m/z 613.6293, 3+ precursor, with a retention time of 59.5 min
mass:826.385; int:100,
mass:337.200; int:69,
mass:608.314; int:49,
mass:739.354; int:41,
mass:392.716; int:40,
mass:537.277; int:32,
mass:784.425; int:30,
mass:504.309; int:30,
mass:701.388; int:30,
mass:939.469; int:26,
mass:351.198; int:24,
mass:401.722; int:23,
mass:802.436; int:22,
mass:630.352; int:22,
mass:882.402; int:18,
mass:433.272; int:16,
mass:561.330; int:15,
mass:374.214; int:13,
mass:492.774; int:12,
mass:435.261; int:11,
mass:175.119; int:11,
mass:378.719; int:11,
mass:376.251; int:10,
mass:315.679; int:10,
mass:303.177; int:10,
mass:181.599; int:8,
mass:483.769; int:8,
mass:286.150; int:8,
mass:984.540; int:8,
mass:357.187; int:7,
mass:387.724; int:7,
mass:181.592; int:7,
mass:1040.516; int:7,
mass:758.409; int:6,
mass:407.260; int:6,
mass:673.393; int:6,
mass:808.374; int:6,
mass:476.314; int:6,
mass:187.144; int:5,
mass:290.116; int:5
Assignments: [(175.119, "y1"), (303.177, "y3"), (374.214, "y4"), (537.277, "y5"), (608.314, "y6"), (739.354, "y7"), (826.385, "y8"), (939.469, "y9"), (1040.516, "y10"), (376.251, "b1"), (433.272, "b2"), (504.309, "b3"), (561.330, "b4"), (286.150, "y3-NH3"), (357.187, "y4-NH3"), (808.374, "y8-H2O"), (630.352, "b5-H3PO4"), (701.388, "b6-H3PO4"), (802.436, "b7-H3PO4"), (882.402, "b7-H2O"), (476.314, "a3"), (290.116, "int SMA")]
Assignment: (tmtpro)-AGAGS(ph)ATLSMAYAGAR
Posterior probability: 0.99
Precursor mass error: -3.1 ppm
Intensity explained: 62%
Backbone bonds with an ion: 13 of 15
Taxon: Mus musculus
Precursor neutral mass: 1837.866 Da
Stretches of unproven order: S5-A6, G14-A15

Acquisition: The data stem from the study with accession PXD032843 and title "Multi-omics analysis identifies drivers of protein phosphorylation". The origin of the sample is Mus musculus. Experimental condition: strain: Collaborative Cross strains (mixed in multiplex); material: heart; treatment: fasted 6 hours; extract: Fe-NTA phosphopeptide enrichment; multiplexed samples: male and female mice of 58 Collaborative Cross strains plus pooled reference. The proteins underwent trypsin digestion. Fragmentation by HCD.